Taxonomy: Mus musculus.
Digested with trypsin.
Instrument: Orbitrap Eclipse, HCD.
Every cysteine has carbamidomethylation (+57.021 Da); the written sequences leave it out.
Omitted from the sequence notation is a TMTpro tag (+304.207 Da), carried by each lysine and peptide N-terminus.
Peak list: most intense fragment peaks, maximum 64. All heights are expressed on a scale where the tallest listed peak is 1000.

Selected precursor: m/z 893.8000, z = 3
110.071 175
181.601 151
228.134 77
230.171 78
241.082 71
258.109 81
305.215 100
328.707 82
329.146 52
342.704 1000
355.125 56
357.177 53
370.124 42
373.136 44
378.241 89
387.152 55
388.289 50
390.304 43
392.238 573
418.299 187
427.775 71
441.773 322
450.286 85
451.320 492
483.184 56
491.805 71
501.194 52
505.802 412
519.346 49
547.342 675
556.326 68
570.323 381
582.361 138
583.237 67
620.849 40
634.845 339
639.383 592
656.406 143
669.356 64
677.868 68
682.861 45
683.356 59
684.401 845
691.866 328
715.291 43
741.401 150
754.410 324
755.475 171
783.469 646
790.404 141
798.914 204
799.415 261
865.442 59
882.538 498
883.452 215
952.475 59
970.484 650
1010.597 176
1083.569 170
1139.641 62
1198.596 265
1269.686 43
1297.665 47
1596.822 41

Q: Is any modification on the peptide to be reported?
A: The answer is no.

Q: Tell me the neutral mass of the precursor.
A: It is 2678.378 Da, since (m/z − 1.00728) × 3 gives that value.

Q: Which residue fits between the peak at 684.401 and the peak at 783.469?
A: The interval measures 99.068 and matches valine (V), residue mass 99.068.

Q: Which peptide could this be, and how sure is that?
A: LEHVVQEENVDISEDGMK
Chance of being right: 0.99

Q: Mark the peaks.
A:
342.704,b3(2+)
684.401,b3
547.342,b2
970.484,y6
783.469,b4
639.383,y3
392.238,b4(2+)
882.538,b5
451.320,y1
505.802,b6(2+)
570.323,b7(2+)
634.845,b8(2+)
691.866,b9(2+)
754.410,y4
441.773,b5(2+)
1198.596,y8
799.415,b11(2+) 13C
883.452,y5
798.914,b11(2+)
418.299,b1
1010.597,b6
110.071,imm(H)
755.475,a4
1083.569,y7
741.401,b10(2+)
656.406,a3
790.404,b11-NH3(2+)
582.361,y2
305.215,whole tag
258.109,QE internal
228.134,VQ internal
1139.641,b7
952.475,y6-H2O
683.356,b9-NH3(2+)
865.442,y5-H2O
355.125,EEN-H2O internal
387.152,QEE internal
357.177,VQE internal
329.146,NVD internal
501.194,QEEN internal
519.346,a2
1297.665,y9
682.861,b9-H2O(2+)
373.136,EEN internal
390.304,a1
1596.822,b11